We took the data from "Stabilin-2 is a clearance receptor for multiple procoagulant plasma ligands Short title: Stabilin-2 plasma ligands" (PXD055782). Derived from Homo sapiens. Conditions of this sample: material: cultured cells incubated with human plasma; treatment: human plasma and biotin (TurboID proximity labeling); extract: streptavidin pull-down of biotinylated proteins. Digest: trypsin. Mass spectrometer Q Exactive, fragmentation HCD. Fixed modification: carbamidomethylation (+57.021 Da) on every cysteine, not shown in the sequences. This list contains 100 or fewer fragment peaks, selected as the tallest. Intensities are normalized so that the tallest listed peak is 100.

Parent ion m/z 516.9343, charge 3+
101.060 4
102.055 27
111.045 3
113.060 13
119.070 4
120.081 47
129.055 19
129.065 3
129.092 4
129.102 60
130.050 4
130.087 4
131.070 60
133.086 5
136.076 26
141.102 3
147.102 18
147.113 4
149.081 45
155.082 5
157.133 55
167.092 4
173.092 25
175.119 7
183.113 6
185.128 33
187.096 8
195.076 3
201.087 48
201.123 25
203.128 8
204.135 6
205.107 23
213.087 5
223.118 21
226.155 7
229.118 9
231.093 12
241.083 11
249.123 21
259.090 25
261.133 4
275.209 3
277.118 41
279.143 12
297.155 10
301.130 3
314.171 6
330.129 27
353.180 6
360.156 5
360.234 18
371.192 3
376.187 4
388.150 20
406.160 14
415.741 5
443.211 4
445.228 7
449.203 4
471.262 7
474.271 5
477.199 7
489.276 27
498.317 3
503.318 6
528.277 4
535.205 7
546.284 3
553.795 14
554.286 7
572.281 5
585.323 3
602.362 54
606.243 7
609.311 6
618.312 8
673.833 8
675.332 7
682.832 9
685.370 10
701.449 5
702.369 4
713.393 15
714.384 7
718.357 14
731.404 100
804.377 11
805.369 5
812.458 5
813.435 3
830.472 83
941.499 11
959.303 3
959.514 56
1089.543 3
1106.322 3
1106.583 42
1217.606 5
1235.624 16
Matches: {"IAEEFEVELERGK": "very strong, 99%"}
PTMs: none; Formula: C68H109N17O24; Calculated monoisotopic mass: 1547.7831 Da; Precursor error: -1.3 ppm; Explained intensity: 69%; Cleavages seen: 12 of 12; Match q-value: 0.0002; Protein: Pyruvate carboxylase, mitochondrial (PC, P11498); Neutral mass: 1547.781 Da
Interpreted peaks: imm E 102.06, imm F 120.08, y1-H2O 129.10, y1-NH3 130.09, y1 147.11, a2 157.13, int(AE-CO) 173.09, b2 185.13, int(AE) 201.09, int(EV-CO) 201.12, y2 204.14, int(EV) 229.12, int(EE-H2O) 241.08, int(EF-CO) 249.12, int(EE) 259.09, int(EF) 277.12, b3 314.17, int(AEE) 330.13, y3 360.23, int(FEV) 376.19, int(EEF-H2O) 388.15, int(EEF) 406.16, y7(2+) 415.74, b4 443.21, y4-H2O 471.26, int(AEEF) 477.20, y4 489.28, int(ELER) 528.28, int(EEFE) 535.21, y9(2+) 553.80, y5 602.36, y10-H2O(2+) 609.31, y10(2+) 618.31, y11-H2O(2+) 673.83, y11(2+) 682.83, y6-H2O 713.39, y6-NH3 714.38, y12(2+) 718.36, y6 731.40, y7-H2O 812.46, y7 830.47, y8-H2O 941.50, y8 959.51, y9 1106.58, y10-H2O 1217.61, y10 1235.62